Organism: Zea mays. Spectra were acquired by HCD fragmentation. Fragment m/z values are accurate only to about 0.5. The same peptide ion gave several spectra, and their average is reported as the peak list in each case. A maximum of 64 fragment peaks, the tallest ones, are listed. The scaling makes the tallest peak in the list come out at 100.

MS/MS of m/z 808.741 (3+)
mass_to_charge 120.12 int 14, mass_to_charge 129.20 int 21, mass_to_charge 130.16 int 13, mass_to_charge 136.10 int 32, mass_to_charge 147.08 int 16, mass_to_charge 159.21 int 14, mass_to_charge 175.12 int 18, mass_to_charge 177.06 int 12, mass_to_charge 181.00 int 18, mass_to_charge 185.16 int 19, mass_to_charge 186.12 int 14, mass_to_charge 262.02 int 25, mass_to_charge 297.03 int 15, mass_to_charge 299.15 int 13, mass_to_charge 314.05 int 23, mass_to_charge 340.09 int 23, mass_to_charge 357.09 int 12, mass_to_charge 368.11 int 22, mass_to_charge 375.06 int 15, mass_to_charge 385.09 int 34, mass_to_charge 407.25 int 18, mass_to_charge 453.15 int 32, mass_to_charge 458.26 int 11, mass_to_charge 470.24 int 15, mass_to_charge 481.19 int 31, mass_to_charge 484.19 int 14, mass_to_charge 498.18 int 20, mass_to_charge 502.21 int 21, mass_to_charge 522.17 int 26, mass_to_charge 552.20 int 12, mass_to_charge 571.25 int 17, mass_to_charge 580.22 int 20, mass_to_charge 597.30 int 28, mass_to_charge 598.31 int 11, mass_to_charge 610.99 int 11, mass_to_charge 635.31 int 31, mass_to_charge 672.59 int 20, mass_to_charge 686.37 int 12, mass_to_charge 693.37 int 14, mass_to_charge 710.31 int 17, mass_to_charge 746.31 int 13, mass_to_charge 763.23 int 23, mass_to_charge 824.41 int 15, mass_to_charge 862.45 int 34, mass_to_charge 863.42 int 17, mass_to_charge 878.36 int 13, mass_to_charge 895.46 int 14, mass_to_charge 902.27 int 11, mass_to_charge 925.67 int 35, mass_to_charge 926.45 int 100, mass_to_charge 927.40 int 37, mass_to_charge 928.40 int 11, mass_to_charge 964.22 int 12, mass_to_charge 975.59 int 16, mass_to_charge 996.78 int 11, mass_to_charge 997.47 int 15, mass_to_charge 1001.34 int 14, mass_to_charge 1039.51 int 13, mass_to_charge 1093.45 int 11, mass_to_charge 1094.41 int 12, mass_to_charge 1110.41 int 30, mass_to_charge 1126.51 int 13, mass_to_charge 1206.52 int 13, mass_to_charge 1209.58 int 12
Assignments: 136.10 is immonium Y; 147.08 is y1; 297.03 is b4-NH3; 314.05 is b4; 357.09 is a5; 368.11 is b5-NH3; 385.09 is b5; 407.25 is y3; 470.24 is a6; 481.19 is b6-NH3; 498.18 is b6; 522.17 is y4; 580.22 is b7-NH3; 597.30 is b7; 598.31 is b7 13C; 635.31 is y5; 693.37 is b8-NH3 or b15++; 710.31 is b8; 746.31 is y6-NH3; 763.23 is y6; 895.46 is b18++ or b10-NH3; 926.45 is y7; 927.40 is y7 13C; 964.22 is y17++; 1039.51 is y8; 1126.51 is y9
Peptide candidates:
* AGANAIVIDSSQGNSIYQLDM[Oxidation]IK	0.99
PTMs: oxidation on M21 | Theoretical neutral mass: 2423.2002 Da | Bonds covered: 13 of 22 | Order not fixed by the main ion series: A1-N4, D9-N14, M21-I22